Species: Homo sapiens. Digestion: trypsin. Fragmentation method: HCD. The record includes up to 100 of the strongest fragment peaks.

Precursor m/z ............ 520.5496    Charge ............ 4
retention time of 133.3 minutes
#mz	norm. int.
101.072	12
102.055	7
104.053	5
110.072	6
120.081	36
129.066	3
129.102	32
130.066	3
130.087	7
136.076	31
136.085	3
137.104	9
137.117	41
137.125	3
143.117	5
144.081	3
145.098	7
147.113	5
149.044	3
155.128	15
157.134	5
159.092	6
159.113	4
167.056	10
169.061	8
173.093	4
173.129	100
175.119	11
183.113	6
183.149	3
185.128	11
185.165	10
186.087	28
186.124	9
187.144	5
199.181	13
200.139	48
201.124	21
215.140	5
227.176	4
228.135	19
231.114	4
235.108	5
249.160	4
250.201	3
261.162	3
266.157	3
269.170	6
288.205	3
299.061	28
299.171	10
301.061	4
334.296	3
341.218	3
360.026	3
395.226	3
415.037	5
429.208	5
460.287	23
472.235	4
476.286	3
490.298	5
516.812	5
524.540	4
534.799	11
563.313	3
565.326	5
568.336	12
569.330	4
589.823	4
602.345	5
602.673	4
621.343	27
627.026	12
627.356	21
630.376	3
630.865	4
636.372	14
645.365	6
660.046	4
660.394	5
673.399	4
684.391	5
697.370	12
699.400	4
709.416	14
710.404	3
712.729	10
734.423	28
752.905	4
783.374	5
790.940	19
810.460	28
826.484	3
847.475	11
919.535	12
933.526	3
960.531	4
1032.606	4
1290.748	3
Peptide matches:
1. TVGQLYKEQLGKLMTTLR (high, 99%)
Molecular formula: C92H159N25O27S
Mass error: +6.5 ppm
From protein: Myosin-11 (MYH11, P35749)
Residues: 652-669
Taxon: Homo sapiens
Observed mass: 2078.169 Da
Order not fixed by the main ion series: G3-Q4, E8-Q9, G11-K12
Peak annotations:
y1: 175.119
y2: 288.205
y4: 490.298
y5: 621.343
y6: 734.423
y8: 919.535
y9: 1032.606
y9(2+): 516.812
y11(2+): 645.365
y12(2+): 709.416
y13(2+): 790.940
y14(2+): 847.475
y14(3+): 565.326
y16(3+): 627.026
y17(3+): 660.046
b2: 201.124
y3-18(2+): 186.124
y11-18(2+): 636.372
b2-18: 183.113
a2: 173.129
internal GQL: 299.171
Q immonium: 101.072
E immonium: 102.055
M immonium: 104.053
Y immonium: 136.076
y16(3+) 13C: 627.356